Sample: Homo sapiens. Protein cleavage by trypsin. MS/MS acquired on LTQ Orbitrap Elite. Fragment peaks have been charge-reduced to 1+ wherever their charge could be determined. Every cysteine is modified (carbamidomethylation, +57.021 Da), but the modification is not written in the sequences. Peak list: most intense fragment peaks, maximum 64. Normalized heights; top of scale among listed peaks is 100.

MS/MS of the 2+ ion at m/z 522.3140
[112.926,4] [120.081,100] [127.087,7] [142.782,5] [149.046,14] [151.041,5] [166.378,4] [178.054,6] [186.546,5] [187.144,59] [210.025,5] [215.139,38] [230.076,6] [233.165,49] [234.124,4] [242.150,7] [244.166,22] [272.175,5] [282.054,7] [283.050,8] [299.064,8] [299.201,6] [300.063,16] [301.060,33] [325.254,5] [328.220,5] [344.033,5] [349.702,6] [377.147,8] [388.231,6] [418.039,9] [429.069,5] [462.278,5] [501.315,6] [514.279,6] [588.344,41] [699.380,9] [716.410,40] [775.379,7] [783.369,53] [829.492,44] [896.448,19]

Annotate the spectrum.
- 388.231: y3 +VNR
- 501.315: y4 +I
- 588.344: y5 +S
- 716.410: y6 +Q
- 829.492: y7 +L
- 215.139: b2 +TL
- 328.220: b3 +L
- 699.380: y6-NH3
- 349.702: y6-H2O++
- 187.144: a2

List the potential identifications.
TLLQSIVNR (confident)

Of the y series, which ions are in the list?
y3, y4, y5, y6 and y7.

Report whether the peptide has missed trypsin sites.
Zero missed sites.

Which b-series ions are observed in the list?
b2 and b3.

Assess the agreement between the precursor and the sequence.
Compared with the calculated m/z (522.3140), the error amounts to 0.0 ppm.